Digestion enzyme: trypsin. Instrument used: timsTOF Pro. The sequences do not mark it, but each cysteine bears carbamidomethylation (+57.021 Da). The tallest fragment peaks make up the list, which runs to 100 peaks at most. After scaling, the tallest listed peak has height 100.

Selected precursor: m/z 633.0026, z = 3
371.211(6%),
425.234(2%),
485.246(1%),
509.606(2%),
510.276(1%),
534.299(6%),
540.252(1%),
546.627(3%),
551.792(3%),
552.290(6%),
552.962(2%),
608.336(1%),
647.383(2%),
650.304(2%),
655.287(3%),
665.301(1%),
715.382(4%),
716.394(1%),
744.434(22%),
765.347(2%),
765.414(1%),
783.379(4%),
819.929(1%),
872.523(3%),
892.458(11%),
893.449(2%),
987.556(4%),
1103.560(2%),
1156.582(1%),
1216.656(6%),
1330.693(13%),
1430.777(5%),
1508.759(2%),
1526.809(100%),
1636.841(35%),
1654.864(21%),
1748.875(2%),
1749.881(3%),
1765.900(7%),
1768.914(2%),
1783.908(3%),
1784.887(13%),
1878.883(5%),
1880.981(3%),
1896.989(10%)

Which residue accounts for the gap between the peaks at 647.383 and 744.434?
The spacing comes out at 97.051. That corresponds to proline (P), residue mass 97.053.

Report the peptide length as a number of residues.
16 residues long.

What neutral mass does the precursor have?
1895.986 Da; that is (m/z − 1.00728) times 3.

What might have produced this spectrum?
1. IEQPVDIDDKPLYPVR - 0.99

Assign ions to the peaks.
425.234: internal-PVDI
509.606: y13+++
534.299: y4
551.792: y9++
552.290: y14+++
608.336: y10++
647.383: y5
655.287: internal-PVDIDD
715.382: y12++
744.434: y6
872.523: y7
892.458: y15++
987.556: y8
1330.693: y11
1508.759: b13-H2O
1526.809: y13
1654.864: y14
1765.900: y15-H2O
1783.908: y15
1896.989: p